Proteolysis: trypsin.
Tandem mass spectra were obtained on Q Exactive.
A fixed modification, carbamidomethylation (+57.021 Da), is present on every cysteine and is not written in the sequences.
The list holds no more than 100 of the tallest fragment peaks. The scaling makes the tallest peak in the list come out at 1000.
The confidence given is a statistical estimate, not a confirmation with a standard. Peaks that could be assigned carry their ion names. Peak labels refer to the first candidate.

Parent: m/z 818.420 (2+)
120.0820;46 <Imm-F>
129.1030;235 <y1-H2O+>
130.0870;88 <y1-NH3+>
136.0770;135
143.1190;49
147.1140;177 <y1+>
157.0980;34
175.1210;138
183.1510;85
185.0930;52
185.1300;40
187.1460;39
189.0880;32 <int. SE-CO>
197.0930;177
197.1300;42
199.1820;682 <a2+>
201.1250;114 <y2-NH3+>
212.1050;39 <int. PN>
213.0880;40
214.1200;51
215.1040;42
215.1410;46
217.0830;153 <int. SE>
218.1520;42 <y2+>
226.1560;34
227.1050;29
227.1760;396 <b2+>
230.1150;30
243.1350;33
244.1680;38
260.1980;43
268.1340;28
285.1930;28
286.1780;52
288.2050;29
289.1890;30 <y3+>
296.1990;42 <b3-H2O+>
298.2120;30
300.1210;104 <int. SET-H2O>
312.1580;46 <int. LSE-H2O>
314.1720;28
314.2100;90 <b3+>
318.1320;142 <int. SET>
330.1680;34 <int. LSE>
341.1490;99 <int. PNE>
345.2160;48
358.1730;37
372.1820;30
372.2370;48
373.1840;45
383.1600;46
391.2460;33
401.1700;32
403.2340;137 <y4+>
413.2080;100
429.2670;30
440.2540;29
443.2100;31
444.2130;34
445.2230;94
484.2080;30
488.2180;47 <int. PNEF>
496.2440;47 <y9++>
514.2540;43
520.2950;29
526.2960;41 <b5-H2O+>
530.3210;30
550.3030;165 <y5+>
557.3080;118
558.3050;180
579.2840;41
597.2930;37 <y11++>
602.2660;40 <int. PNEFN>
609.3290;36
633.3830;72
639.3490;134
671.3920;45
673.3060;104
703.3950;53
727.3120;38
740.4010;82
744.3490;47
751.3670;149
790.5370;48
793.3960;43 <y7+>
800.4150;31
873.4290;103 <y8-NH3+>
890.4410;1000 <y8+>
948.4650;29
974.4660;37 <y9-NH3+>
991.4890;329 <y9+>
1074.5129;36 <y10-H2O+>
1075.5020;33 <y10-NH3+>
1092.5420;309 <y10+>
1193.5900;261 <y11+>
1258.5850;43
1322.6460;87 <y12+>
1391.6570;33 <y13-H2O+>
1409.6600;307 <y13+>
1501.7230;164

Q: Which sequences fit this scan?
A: ILSETTTPNEFNAAK, 99%

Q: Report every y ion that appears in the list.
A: y1, y2, y3, y4, y5, y7, y8, y9, y10, y11, y12 and y13.

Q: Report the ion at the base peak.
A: The annotation at m/z 890.4410 is y8+, which stands for the last 8 residues (PNEFNAAK), charge 1+.

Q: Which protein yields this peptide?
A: L-gulonolactone oxidase 2 (GULLO2, Q6NQ66), residues 205 to 219; the same sequence is also encoded elsewhere (other genes: 2).